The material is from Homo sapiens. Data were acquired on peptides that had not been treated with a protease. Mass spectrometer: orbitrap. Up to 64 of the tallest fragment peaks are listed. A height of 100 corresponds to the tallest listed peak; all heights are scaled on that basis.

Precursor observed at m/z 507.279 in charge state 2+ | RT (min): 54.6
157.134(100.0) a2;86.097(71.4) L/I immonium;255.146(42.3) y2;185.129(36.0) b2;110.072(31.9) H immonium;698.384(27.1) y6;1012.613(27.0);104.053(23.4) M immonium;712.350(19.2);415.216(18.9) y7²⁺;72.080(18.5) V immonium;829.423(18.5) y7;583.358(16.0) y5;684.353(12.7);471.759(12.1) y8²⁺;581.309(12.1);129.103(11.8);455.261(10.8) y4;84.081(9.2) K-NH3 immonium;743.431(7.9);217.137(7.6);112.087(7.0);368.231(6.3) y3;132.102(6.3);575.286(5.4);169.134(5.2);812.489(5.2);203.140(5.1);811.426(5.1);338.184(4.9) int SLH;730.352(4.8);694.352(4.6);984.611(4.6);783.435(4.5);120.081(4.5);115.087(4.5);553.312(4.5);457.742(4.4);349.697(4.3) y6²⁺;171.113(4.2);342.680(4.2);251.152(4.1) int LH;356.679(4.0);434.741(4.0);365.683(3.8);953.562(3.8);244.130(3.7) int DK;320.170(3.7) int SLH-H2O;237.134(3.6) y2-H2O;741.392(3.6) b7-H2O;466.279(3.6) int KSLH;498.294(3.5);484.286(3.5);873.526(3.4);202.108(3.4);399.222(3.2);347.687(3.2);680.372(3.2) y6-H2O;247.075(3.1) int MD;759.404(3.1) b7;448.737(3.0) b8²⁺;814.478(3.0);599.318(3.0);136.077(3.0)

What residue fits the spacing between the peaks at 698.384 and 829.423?
A difference of 131.039 is observed; it matches methionine (M), residue mass 131.040.

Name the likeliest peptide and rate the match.
ALMDKSLHV, probability 99%

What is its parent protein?
Melanoma antigen recognized by T-cells 1 (MLANA, Q16655), residues 56 to 64.